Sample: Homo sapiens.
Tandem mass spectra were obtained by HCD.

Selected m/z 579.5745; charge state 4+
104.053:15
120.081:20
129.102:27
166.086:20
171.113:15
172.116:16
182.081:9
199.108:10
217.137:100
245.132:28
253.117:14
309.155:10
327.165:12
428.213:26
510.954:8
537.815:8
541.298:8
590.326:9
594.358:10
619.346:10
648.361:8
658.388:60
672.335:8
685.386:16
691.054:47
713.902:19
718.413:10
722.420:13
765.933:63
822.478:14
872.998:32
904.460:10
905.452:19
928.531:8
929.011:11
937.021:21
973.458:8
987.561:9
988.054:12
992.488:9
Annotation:
590.33  y5
718.41  y6
537.82  y9^2
594.36  y10^2
658.39  y12^2
722.42  y13^2
765.93  y14^2
510.95  y14^3
822.48  y15^2
873.00  y16^2
937.02  y17^2
987.56  y18^2
691.05  y19^3
245.13  b2
672.34  b6
129.10  y1-18
713.90  y13-17^2
217.14  a2
171.11  int. PT-28
199.11  int. PT
309.16  int. PTQ-18
327.17  int. PTQ
428.21  int. PTQT
541.30  int. PTQTI
104.05  Imm-M
Top candidate: MLPTQTISQGAIEKVKDATRK
Confidence in the match: almost certain
Other contenders: none close
Monoisotopic mass: 2314.2679 Da
Error: +0.4 ppm
Source protein: Carbamoyl-phosphate synthase [ammonia], mitochondrial (CPS1, P31327)
Measured neutral mass: 2314.269 Da